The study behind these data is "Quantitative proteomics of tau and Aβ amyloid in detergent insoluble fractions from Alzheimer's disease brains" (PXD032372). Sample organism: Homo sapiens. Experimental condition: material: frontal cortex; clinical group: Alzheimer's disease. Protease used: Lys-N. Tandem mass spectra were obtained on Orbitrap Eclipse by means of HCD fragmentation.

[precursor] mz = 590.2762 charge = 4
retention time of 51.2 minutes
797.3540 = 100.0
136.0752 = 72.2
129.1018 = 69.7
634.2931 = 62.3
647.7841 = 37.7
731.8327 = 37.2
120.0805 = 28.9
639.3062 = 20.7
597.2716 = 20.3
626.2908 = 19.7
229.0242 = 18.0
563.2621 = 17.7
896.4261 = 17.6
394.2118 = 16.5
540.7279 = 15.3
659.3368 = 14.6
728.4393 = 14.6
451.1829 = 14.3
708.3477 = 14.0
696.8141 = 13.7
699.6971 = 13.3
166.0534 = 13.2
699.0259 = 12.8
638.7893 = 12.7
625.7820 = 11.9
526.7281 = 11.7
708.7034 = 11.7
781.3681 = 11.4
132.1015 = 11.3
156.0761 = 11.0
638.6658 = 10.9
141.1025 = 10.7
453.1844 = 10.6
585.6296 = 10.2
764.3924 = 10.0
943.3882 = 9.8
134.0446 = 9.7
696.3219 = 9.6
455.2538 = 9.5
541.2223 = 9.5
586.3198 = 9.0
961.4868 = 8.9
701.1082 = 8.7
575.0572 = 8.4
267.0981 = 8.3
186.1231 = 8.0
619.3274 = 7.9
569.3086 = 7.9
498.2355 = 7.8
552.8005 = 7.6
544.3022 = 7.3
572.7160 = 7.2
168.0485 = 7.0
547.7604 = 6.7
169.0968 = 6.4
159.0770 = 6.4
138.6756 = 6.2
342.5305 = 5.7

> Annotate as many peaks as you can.
y1 at 134.0446, y4 at 563.2621, y5 at 634.2931, y6 at 797.3540, y7 at 896.4261, y12 2+ at 708.3477, b8 at 943.3882, b9 2+ at 540.7279, b10 2+ at 597.2716, b11 2+ at 647.7841, b12 2+ at 696.3219, b13 2+ at 731.8327, b14 2+ at 781.3681, b11-H2O 2+ at 638.7893, internal-PA-CO at 141.1025, internal-AS at 159.0770, internal-PA at 169.0968, imm Y at 136.0752

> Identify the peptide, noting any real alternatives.
KHNNC(cam)MASHLTPAVYARLC(cam)D [0.99]